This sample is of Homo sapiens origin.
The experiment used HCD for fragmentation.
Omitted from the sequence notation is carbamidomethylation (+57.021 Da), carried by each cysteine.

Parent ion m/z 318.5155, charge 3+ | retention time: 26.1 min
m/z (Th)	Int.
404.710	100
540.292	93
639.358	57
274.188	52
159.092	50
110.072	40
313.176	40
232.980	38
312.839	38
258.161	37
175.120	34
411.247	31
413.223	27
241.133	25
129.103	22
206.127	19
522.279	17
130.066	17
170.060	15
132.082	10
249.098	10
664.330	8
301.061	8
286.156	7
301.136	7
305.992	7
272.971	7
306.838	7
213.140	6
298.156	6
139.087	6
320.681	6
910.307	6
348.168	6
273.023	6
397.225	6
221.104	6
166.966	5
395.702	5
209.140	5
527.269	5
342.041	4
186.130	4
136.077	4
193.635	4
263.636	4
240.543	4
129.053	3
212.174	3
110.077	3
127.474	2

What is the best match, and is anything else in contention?
KWVEHVR
Estimated confidence: 99%

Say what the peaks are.
y6-17^2 at 404.710, y4 at 540.292, y5 at 639.358, y2 at 274.188, imm. W at 159.092, imm. H at 110.072, precursor-17^3 isotope at 313.176, precursor-17^3 at 312.839, internal-WV-28 at 258.161, y1 at 175.120, y3 at 411.247, y6^2 at 413.223, y3^2 at 206.127, y4-18 at 522.279, internal-WV at 286.156, b2-17 at 298.156, b3-17 at 397.225, b4-17^2 at 263.636

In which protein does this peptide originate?
Ras-related protein Rab-41 (RAB41, Q5JT25), residues 124 to 130.